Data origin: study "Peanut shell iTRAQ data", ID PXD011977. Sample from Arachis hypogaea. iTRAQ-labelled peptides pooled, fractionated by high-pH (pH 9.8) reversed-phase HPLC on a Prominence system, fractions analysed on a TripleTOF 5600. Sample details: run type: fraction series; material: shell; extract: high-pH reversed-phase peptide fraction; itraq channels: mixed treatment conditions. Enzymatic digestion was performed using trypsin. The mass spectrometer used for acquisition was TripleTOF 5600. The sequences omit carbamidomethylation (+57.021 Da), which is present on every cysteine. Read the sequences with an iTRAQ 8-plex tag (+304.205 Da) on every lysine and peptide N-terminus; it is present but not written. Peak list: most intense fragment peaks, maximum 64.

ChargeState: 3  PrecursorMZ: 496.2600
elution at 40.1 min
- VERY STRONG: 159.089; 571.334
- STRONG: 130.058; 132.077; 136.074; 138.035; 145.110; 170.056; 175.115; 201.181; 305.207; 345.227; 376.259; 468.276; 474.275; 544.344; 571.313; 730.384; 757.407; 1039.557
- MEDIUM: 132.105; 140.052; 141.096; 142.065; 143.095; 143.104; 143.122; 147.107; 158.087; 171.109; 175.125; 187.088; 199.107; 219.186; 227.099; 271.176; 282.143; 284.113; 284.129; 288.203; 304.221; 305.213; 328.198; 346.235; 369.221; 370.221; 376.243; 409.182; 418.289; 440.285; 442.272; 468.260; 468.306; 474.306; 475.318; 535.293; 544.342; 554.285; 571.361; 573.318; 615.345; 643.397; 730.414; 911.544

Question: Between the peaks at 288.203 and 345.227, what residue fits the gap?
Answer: A gap of 57.024 fits glycine (G), residue mass 57.021.

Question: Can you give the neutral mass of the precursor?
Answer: Computed: 1485.758 Da. Method: (m/z − 1.00728) × 3.

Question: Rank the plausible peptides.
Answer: YFDWPEGLR (confidence 0.99)

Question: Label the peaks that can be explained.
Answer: y2+ (288.203); y3+ (345.227); y4+ (474.275); y5+ (571.313); y6+ (757.407); b1+ (468.276); b2+ (615.345); b3+ (730.384); y2-NH3+ (271.176); y3-NH3+ (328.198); y5-NH3+ (554.285); a1+ (440.285); imm Y (136.074); imm W (159.089); whole tag (305.213)

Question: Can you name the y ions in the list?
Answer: y2, y3, y4, y5 and y6.